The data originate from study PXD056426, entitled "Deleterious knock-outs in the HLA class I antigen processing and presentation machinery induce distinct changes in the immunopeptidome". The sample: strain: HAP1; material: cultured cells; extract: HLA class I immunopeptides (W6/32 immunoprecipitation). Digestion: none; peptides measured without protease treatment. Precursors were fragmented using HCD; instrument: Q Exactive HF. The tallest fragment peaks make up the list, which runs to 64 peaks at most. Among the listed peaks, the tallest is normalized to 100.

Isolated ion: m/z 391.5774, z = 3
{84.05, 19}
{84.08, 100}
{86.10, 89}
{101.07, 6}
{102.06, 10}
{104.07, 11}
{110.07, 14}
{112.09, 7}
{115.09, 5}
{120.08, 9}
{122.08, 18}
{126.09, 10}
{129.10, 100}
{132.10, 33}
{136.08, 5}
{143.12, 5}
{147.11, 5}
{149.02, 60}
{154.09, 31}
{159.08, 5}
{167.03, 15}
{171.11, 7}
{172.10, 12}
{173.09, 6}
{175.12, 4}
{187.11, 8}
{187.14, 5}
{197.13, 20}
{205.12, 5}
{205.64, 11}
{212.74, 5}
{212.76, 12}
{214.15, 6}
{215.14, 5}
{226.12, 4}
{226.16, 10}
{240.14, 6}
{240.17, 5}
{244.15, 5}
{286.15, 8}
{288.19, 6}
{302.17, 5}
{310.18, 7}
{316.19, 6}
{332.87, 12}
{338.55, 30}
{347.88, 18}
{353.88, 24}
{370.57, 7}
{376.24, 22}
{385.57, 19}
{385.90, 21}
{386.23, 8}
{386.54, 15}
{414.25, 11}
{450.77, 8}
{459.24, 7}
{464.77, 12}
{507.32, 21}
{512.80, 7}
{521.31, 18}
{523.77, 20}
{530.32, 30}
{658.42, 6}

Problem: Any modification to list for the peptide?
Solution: Nope.

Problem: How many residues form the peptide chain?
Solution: It has 9 residues.

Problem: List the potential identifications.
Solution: {"REKTKRELL": 0.98}

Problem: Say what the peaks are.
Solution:
84.08  Imm-K-NH3
86.10  Imm-L/I
132.10  y1
385.90  parent-NH3^3+
385.57  parent-H2O^3+
84.05  Imm-E-H2O
521.31  b8^2+
464.77  b7^2+
414.25  b3
102.06  Imm-E
286.15  b2
512.80  b8-NH3^2+
112.09  Imm-R-NH3
658.42  y5

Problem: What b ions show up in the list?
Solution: b2, b3, b7 and b8.

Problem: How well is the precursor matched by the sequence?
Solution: The theoretical value, m/z 391.5752, yields a relative error of +5.7 ppm.